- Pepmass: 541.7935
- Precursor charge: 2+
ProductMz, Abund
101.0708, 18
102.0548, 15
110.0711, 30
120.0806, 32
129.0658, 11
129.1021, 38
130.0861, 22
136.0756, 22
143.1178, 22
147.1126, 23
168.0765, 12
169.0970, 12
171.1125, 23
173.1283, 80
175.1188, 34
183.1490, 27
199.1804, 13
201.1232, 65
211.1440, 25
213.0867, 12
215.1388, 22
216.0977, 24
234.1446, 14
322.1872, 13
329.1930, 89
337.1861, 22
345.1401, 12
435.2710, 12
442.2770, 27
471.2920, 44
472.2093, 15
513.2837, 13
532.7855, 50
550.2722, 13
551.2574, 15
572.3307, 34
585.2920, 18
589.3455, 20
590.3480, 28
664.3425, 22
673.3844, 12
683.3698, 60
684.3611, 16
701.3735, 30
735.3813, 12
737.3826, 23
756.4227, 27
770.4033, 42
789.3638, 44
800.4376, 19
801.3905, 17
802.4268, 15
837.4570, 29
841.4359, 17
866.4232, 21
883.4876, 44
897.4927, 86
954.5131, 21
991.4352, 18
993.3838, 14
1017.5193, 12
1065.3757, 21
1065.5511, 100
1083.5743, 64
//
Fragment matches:
175.1188  y1 +R
322.1872  y2 +F
435.2710  y3 +I
572.3307  y4 +H
701.3735  y5 +E
800.4376  y6 +V
897.4927  y7 +P
954.5131  y8 +G
168.0765  b2-18
101.0708  a1
532.7855  prec-18^2
102.0548  imm. E
110.0711  imm. H
120.0806  imm. F
Suggested sequence: QGPVEHIFR (prob. 90%)
Elemental formula: C49H75N15O13; Share of listed intensity explained: 22%; Observed mass: 1081.572 Da

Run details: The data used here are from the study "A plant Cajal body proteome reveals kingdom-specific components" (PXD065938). In terms of species, the sample is from Nicotiana benthamiana. Sample conditions: material: leaf nuclear fractions and isolated Cajal bodies; extract: fluorescence-activated sorted nuclei and particles, crosslink reversed; method: label-free, Orbitrap Exploris 480, top20 HCD; pooled peak list. Proteolysis was carried out with trypsin. The software merged each recognised isotope cluster into one peak at charge 1.